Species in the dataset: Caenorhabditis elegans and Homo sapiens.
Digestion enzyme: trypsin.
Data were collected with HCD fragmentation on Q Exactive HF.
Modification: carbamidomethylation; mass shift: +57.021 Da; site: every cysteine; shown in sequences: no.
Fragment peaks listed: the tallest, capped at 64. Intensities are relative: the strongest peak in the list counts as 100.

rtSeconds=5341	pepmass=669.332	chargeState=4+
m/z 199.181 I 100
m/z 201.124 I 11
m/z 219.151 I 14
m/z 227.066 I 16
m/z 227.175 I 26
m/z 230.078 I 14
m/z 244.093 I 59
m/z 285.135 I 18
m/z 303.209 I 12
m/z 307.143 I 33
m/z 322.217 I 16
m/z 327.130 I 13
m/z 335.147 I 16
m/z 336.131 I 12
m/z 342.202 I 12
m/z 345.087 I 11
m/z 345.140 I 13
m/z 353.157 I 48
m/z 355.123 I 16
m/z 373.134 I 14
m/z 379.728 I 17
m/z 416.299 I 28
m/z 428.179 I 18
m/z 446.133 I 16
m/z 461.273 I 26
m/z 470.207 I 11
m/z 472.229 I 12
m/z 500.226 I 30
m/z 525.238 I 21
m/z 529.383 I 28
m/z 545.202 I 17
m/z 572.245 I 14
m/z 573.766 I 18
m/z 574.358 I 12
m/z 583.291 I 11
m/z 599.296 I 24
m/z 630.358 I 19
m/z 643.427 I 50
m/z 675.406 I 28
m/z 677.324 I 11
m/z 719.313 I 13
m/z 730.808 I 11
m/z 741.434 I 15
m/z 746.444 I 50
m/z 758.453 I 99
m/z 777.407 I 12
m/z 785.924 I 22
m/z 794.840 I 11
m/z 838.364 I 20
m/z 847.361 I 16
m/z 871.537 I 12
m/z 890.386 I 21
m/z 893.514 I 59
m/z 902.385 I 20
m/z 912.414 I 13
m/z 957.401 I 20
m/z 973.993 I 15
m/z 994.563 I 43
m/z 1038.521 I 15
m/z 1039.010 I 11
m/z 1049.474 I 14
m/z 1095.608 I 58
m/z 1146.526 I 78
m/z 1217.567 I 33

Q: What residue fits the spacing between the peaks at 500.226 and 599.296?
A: A difference of 99.070 is observed; it matches valine (V), residue mass 99.068.

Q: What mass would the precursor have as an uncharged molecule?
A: A neutral mass of 2673.299 Da follows from (m/z − 1.00728) × 4.

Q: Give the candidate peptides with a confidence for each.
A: TNHFVEGGDFGNREDQIN(+0.98)NLLRK
Reliability: 0.98

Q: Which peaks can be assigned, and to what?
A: 758.453 = y6; 244.093 = int EGG; 643.427 = y5; 353.157 = b3; 500.226 = b4; 416.299 = y3; 529.383 = y4; 599.296 = b5; 785.924 = y13(2+); 838.364 = b15(2+); 957.401 = b9; 902.385 = b16(2+); 379.728 = y6(2+); 355.123 = int EDQ-H2O; 322.217 = y5(2+); 335.147 = b3-H2O; 741.434 = y6-NH3; 973.993 = y17(2+); 1038.521 = y18(2+); 572.245 = b11-H2O(2+); 373.134 = int EDQ; 230.078 = int GGD; 336.131 = b3-NH3; 472.229 = a4; 871.537 = y7; 777.407 = y13-NH3(2+); 470.207 = b9-H2O(2+)

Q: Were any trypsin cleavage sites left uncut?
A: 2, namely after R13 and R22.

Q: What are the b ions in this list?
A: b3, b4, b5, b9, b15 and b16.

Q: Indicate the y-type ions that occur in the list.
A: y3, y4, y5, y6, y7, y13, y17 and y18.